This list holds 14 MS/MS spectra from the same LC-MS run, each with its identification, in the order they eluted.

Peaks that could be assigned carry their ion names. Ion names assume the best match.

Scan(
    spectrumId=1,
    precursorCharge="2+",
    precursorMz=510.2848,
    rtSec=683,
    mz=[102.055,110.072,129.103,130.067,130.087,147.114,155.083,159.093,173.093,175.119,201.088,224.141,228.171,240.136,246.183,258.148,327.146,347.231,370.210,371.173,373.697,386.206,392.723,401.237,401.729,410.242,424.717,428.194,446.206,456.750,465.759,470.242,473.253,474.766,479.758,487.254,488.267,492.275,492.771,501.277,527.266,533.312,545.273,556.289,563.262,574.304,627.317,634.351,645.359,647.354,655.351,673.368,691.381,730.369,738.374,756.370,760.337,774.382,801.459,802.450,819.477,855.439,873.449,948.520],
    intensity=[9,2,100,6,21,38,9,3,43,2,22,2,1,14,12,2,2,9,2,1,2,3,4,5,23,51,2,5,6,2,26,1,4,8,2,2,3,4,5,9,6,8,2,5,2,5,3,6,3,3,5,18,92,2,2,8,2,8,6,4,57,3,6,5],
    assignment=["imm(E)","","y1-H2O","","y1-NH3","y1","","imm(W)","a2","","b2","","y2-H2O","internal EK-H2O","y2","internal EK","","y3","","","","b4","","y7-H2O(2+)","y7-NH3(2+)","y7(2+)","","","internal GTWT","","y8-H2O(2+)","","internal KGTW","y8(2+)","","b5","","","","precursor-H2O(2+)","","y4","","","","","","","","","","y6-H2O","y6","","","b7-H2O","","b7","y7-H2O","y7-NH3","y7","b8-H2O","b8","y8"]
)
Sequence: AEKGTWTVK - 0.99
Modifications: none; Monoisotopic mass: 1018.5447 Da; Cleavages seen: 8 of 8; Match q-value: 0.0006; Neutral mass: 1018.555 Da

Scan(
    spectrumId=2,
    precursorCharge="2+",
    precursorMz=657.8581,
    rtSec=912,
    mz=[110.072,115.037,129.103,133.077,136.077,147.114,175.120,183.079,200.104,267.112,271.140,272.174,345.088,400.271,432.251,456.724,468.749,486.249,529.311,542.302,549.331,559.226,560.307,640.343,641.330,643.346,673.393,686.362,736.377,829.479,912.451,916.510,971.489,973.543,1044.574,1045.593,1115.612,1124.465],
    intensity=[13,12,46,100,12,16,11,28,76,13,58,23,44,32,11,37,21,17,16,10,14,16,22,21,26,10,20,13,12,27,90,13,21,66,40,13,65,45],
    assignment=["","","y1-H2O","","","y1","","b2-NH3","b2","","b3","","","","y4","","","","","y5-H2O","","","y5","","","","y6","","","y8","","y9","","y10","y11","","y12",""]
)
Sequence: AQAAGSGVIQVEGK - 0.99
Modifications: none; Monoisotopic mass: 1313.6939 Da; Cleavages seen: 9 of 13; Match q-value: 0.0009; Neutral mass: 1313.702 Da

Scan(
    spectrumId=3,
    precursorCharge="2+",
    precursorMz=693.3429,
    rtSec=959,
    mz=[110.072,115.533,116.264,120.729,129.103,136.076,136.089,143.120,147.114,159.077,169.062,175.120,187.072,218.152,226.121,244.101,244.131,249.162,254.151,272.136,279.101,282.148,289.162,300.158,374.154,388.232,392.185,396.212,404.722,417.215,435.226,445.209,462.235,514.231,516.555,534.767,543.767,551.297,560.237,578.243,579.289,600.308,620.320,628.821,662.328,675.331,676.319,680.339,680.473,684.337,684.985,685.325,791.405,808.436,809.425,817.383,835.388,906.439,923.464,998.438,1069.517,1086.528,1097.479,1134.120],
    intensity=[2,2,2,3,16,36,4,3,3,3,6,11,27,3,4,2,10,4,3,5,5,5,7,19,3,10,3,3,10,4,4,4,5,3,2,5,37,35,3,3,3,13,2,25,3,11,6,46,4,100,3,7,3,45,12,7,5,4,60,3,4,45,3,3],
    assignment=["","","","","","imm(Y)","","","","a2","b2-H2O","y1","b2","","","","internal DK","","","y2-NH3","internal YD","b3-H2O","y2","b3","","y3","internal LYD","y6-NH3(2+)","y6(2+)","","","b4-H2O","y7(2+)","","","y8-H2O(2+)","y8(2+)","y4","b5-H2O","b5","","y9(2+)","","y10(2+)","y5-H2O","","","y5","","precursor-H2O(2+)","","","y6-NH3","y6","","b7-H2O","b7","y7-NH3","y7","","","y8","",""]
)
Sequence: EGLYDKEYVNR - 0.99
Modifications: none; Monoisotopic mass: 1384.6623 Da; Cleavages seen: 10 of 10; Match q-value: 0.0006; Neutral mass: 1384.671 Da

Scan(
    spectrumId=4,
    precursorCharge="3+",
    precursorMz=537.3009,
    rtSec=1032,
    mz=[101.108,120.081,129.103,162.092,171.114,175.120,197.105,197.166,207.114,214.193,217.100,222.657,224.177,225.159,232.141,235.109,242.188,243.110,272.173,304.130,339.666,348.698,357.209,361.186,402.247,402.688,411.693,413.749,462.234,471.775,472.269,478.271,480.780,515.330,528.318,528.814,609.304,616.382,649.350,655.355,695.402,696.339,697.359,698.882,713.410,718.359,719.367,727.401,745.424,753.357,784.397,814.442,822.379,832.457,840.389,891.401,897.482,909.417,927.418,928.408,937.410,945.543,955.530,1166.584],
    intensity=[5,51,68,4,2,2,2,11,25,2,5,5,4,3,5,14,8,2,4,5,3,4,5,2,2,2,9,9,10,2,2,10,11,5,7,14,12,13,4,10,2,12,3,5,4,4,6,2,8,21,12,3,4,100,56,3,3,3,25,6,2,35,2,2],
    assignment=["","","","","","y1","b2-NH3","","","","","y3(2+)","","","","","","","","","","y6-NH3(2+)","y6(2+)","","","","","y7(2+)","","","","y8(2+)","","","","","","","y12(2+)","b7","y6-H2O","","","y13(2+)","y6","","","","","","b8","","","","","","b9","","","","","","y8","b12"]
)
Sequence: GRVGAVDELPGDRLR - 0.90
Modifications: none; Monoisotopic mass: 1608.8696 Da; Cleavages seen: 7 of 14; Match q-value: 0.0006; Neutral mass: 1608.881 Da
Another precursor seems to contribute: FSSGSFTEGR, charge 2, m/z 537.75; its peaks: 232.141 is y2, 235.109 is b2, 361.186 is y3, 462.234 is y4, 609.304 is y5, 696.339 is y6, 753.357 is y7, 840.389 is y8, 927.418 is y9

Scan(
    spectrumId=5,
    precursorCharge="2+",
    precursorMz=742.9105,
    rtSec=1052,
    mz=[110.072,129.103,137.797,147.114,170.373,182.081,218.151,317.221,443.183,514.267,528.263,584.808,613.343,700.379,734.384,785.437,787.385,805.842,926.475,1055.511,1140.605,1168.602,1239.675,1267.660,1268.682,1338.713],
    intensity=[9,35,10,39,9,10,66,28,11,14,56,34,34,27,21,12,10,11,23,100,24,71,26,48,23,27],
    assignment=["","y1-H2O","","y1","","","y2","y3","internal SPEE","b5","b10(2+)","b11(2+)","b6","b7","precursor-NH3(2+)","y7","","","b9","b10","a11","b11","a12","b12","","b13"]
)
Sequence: SRGNVVSPEEIVAK - 0.99
Modifications: none; Monoisotopic mass: 1483.7995 Da; Cleavages seen: 8 of 13; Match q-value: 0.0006; Neutral mass: 1483.806 Da

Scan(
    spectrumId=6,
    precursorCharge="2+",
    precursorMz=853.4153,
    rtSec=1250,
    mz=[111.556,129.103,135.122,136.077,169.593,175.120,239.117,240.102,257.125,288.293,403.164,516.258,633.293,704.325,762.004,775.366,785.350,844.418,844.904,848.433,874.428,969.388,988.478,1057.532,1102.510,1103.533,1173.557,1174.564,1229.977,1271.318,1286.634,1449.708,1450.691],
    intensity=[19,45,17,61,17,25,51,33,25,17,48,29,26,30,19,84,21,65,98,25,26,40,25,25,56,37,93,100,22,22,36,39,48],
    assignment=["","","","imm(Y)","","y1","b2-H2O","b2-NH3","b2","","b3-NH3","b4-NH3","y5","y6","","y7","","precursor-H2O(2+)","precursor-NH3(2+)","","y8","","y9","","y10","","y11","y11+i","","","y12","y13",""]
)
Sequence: QQYIANNVAAAEEER - 0.99
Modifications: none; Monoisotopic mass: 1704.8067 Da; Cleavages seen: 10 of 14; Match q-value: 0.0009; Neutral mass: 1704.816 Da

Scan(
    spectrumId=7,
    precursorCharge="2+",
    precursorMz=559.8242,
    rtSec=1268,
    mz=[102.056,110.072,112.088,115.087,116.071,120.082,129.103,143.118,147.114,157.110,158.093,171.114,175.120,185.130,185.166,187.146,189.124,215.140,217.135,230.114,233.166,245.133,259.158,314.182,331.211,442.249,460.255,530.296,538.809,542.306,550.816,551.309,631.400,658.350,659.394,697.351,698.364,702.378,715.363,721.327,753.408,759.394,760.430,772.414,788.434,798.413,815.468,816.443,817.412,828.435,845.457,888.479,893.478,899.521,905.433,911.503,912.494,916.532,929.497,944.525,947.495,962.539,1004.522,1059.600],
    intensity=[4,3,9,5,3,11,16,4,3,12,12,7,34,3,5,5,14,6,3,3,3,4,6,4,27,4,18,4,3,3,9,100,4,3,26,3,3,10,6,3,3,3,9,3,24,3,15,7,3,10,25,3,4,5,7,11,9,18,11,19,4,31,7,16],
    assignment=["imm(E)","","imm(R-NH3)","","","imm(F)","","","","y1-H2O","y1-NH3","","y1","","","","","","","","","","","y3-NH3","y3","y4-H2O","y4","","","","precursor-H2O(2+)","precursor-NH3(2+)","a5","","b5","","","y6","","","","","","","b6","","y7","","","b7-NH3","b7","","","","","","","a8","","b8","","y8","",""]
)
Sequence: RFILEEGVR - 0.99
Modifications: none; Monoisotopic mass: 1117.6244 Da; Cleavages seen: 7 of 8; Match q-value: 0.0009; Neutral mass: 1117.634 Da

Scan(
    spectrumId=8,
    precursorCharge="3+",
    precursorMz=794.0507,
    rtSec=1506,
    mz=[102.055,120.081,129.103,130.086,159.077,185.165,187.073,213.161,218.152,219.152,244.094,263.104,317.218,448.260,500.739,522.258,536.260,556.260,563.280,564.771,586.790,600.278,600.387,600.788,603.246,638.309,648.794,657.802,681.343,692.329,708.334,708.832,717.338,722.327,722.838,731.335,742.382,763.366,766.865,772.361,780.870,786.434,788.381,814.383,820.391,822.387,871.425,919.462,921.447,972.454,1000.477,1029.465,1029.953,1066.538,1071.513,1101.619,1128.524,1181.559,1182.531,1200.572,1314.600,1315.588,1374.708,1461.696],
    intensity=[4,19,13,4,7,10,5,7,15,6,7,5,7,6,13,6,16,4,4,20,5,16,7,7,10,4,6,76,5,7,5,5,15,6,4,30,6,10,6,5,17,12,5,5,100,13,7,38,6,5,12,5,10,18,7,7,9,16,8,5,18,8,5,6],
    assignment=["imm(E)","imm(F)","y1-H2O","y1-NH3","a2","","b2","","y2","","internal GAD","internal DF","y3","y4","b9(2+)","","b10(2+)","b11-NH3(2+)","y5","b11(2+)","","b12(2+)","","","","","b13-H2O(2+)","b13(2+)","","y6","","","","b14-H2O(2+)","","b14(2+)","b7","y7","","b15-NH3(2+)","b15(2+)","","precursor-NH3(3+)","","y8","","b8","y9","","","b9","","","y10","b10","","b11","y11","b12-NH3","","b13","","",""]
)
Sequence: GEKAREAEEAGADFVGAEDMVAK - 0.90
Modifications: none; Monoisotopic mass: 2379.1013 Da; Cleavages seen: 16 of 22; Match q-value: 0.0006; Neutral mass: 2379.130 Da

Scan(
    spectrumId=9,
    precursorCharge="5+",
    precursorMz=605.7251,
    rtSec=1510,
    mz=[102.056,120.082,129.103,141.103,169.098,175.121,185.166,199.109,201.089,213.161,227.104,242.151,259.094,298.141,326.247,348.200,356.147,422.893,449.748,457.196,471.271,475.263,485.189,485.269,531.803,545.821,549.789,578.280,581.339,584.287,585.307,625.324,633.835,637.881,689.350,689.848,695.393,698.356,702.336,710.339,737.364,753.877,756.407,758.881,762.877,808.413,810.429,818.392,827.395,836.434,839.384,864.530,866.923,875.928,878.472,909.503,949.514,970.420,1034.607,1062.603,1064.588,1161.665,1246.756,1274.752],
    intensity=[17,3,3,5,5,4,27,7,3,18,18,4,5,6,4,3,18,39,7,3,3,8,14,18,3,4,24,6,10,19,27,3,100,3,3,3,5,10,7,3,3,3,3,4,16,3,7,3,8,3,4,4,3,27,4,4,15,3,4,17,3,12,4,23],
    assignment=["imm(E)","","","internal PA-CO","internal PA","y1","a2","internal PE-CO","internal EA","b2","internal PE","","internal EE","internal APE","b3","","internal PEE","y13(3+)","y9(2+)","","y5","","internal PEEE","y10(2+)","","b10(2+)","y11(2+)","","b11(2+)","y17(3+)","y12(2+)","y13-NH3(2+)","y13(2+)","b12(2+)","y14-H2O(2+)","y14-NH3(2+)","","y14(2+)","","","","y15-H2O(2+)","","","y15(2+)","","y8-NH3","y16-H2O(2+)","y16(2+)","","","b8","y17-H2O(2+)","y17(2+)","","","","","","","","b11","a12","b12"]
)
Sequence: LVLVDRPAPEALPEEEPAEAAAERPAGAR - 0.99
Modifications: none; Monoisotopic mass: 3023.5676 Da; Cleavages seen: 16 of 28; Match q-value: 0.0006; Neutral mass: 3023.589 Da

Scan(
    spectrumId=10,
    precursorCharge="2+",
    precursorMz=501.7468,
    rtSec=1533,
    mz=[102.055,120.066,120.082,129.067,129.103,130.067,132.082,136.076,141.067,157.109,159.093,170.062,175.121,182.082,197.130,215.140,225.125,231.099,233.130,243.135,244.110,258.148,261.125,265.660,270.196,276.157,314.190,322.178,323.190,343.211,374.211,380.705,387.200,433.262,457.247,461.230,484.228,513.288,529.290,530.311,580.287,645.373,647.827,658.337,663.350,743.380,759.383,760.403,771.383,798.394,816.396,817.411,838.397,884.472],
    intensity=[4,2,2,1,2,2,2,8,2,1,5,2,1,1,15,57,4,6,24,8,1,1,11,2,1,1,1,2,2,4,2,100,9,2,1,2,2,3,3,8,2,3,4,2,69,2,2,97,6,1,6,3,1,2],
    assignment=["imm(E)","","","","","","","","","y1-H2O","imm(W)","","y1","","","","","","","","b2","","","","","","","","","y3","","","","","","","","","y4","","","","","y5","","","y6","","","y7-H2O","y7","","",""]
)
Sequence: WGTEWPAR - 0.90
Modifications: none; Monoisotopic mass: 1001.4719 Da; Cleavages seen: 6 of 7; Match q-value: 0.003; Neutral mass: 1001.479 Da

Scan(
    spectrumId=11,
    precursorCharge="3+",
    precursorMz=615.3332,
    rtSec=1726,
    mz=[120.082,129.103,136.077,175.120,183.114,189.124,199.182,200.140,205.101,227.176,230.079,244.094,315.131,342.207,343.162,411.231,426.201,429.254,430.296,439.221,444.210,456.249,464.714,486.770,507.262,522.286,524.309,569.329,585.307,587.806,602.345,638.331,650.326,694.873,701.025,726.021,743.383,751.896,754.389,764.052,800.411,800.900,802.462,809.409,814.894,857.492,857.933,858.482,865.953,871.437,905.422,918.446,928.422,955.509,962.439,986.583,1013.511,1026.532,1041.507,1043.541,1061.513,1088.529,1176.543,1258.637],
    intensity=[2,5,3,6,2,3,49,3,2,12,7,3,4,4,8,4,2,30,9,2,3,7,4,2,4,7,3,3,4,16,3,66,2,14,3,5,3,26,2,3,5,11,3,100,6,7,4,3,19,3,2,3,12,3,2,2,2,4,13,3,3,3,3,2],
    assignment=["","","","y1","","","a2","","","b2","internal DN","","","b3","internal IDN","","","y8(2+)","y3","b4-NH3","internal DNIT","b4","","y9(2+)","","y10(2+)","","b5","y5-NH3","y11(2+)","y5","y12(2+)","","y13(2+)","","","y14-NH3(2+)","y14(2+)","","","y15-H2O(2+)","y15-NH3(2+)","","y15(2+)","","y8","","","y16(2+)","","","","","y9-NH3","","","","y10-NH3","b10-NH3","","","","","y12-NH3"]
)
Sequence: IIDNITMADAAIGDRVR - 0.99
Modifications: none; Monoisotopic mass: 1842.9622 Da; Cleavages seen: 12 of 16; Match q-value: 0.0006; Neutral mass: 1842.978 Da

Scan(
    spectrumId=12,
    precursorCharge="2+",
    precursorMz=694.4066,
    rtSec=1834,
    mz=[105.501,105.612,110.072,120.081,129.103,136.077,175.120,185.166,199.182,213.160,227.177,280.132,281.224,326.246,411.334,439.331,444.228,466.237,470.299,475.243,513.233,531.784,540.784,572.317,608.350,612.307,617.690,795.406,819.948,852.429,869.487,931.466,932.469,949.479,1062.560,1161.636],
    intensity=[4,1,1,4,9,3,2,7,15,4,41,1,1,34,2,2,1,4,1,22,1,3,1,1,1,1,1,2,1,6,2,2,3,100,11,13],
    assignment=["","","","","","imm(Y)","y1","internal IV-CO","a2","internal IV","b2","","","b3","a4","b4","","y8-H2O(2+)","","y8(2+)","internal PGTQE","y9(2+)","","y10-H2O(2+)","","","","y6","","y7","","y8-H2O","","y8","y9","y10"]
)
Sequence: LIVIPGTQEVYR - 0.99
Modifications: none; Monoisotopic mass: 1386.7871 Da; Cleavages seen: 6 of 11; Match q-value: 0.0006; Neutral mass: 1386.799 Da

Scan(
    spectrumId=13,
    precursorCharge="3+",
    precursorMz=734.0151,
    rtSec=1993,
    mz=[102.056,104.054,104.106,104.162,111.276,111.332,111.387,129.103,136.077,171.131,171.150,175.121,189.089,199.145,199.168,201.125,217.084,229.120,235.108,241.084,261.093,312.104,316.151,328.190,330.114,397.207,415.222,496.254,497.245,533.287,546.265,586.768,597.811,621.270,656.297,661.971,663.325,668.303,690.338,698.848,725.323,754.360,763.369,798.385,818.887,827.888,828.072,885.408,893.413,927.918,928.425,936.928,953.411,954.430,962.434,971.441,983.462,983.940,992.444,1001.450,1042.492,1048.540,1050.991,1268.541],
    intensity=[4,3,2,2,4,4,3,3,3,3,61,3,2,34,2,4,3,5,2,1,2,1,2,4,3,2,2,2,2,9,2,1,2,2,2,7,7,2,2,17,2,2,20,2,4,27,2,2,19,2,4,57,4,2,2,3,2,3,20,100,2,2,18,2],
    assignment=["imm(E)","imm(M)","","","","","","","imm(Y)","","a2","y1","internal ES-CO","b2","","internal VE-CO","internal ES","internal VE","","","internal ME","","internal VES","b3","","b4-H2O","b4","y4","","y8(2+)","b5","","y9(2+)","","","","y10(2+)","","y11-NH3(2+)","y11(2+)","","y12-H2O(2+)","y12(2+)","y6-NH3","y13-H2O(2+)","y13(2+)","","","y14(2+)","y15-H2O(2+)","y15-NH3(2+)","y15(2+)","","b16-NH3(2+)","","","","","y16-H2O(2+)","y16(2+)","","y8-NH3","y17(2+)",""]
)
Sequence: VVESMEEAMEHIYRYGTR - 0.99
Modifications: none; Monoisotopic mass: 2199.0089 Da; Cleavages seen: 12 of 17; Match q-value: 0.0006; Neutral mass: 2199.023 Da

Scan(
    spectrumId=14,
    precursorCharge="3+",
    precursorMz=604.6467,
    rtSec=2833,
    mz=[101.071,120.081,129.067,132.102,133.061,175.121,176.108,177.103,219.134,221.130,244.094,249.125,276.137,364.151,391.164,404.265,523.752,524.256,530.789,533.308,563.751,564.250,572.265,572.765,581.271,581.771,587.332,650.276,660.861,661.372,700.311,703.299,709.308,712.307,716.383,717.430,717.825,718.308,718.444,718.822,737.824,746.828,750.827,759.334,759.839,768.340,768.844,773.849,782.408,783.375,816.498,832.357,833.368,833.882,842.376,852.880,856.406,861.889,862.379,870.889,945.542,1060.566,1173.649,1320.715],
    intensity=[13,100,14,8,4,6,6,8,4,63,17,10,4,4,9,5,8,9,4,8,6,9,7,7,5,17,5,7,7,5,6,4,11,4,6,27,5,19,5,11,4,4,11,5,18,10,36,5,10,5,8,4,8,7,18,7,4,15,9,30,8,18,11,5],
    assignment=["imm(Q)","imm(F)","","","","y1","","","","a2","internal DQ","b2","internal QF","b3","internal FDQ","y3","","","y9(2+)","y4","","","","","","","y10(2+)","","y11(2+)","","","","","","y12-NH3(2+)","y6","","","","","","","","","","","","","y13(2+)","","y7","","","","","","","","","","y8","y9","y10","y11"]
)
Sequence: TFDQFIDEVLAETKR - 0.99
Modifications: none; Monoisotopic mass: 1810.9101 Da; Cleavages seen: 11 of 14; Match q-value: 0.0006; Neutral mass: 1810.918 Da

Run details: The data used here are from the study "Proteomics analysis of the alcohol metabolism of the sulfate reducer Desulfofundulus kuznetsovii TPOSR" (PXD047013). Sample origin: Desulfofundulus sp. TPOSR. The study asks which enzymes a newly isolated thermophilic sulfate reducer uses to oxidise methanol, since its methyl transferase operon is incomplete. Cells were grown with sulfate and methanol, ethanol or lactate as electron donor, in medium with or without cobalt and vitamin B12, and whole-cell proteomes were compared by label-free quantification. Sample conditions: strain: TPOSR (DSM 110707); genome: GCF_011393055.1; material: cells; treatment: methanol (20 mM) as electron donor; time: mid-exponential phase. Digestion enzyme: trypsin. Instrument and fragmentation method: Orbitrap Exploris 480, HCD.